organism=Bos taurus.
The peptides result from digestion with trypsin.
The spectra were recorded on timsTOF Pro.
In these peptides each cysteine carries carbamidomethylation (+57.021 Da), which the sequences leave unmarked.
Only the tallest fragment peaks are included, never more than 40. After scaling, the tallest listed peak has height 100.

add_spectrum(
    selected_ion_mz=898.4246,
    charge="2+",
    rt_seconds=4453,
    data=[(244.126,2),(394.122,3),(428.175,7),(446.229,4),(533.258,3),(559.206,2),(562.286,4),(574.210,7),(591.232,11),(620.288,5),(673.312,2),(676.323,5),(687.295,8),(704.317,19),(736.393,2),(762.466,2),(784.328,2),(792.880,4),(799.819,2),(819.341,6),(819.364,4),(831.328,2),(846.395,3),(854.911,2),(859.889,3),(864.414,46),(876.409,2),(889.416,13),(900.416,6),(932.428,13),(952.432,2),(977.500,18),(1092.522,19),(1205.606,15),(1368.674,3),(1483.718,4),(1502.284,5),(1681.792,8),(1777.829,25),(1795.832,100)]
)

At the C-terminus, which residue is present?
R = arginine.

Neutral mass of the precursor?
1794.835 Da, the result of (m/z minus 1.00728) times 2.

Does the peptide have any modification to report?
No modification to report.

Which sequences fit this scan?
NPTDYIDLPFSSSPSR [confident]

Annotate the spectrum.
y4 (446.229), y5 (533.258), y6 (620.288), y8 (864.414), y9 (977.500), y10 (1092.522), y11 (1205.606), y12 (1368.674), y13 (1483.718), y14 2+ (792.880), y15 (1681.792), b4 (428.175), b5 (591.232), b6 (704.317), b7 (819.341), b8 (932.428), y8-H2O (846.395), y12-NH3 2+ (676.323), b5-NH3 (574.210), b6-NH3 (687.295), prec-H2O 2+ (889.416), prec (1795.832)